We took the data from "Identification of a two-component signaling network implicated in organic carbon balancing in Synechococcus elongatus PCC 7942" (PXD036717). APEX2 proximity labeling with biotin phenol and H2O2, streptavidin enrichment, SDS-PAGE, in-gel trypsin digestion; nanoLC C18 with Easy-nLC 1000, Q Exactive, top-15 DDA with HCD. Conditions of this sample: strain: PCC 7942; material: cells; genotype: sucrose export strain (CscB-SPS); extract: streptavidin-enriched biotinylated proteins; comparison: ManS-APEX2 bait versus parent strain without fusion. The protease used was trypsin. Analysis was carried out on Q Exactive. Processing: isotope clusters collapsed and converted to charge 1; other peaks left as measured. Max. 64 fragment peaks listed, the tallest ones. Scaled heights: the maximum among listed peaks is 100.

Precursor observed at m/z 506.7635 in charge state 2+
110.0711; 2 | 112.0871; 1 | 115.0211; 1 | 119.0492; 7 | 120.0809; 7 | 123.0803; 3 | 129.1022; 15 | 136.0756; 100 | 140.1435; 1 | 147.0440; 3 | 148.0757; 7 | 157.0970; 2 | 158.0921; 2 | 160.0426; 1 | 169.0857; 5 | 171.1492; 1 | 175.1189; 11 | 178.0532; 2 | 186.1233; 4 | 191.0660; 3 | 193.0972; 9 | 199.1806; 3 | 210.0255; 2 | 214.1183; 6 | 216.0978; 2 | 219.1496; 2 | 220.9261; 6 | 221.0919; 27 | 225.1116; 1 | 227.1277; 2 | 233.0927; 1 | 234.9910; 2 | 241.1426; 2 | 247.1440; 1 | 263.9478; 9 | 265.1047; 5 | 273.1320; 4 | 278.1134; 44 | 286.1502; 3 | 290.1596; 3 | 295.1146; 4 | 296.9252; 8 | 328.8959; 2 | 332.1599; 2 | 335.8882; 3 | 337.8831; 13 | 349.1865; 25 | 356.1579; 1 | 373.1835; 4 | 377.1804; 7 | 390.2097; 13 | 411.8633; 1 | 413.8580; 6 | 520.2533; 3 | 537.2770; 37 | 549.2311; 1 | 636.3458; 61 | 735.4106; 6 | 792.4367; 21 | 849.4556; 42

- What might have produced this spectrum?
  YGGVVFSQR
Match confidence: 0.99

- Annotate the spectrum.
  136.0756: imm Y | 636.3458: y5 | 278.1134: b3 | 849.4556: y8 | 537.2770: y4 | 221.0919: b2 | 349.1865: a4 | 792.4367: y7 | 129.1022: int GV-CO | 390.2097: y3 | 175.1189: y1 | 193.0972: a2 | 377.1804: b4 | 120.0809: imm F | 214.1183: int GGV | 735.4106: y6 | 373.1835: y3-NH3 | 286.1502: y2-NH3 | 520.2533: y4-NH3 | 158.0921: y1-NH3 | 157.0970: int GV | 216.0978: int SQ | 219.1496: int VF-CO | 247.1440: int VF | 112.0871: imm R-NH3

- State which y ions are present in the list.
  y1, y3, y4, y5, y6, y7 and y8.

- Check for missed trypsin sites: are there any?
  Count: 0.

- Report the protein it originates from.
  Adenylosuccinate lyase (Synpcc7942_0315, Q31RH2), residues 348 to 356; number of other genes with the same peptide: 2.

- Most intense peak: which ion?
  m/z 136.0756, ion imm Y, the immonium ion of tyrosine.